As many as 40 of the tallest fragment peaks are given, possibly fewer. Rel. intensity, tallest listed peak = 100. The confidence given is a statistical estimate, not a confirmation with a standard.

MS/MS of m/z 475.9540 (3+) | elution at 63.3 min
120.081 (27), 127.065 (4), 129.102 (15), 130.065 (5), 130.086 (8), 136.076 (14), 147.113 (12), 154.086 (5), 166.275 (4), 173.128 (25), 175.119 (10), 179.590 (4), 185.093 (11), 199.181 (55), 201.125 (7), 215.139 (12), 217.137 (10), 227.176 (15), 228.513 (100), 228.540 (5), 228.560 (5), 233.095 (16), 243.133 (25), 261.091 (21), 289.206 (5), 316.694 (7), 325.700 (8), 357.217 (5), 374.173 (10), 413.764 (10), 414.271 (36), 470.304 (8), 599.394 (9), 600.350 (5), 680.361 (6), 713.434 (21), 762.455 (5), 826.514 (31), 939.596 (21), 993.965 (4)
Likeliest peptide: LLEMILNK[Carbamidomethyl]PGLK (good, 90%)
Bonds covered: 7 of 11; Protein: Aldo-keto reductase family 1 member C2 (AKR1C2, P52895); Location: 172-183; Protein's organism: Homo sapiens; Neutral mass: 1424.840 Da; Order not fixed by the main ion series: E3-M4, P9-L11
Assigned peaks: {"129.102": "y1-H2O", "130.086": "y1-NH3", "147.113": "y1", "199.181": "a2", "227.176": "b2", "357.217": "y6++", "374.173": "internal LEM", "413.764": "y7++", "414.271": "y4", "470.304": "y8++", "599.394": "y5", "600.350": "b5", "713.434": "b6", "826.514": "y7", "939.596": "y8"}

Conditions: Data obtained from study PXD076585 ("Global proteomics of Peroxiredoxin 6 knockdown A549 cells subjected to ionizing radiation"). Source species: Homo sapiens. enzyme=trypsin. The peptide ions were fragmented by HCD; the mass spectrometer was Orbitrap Exploris 480.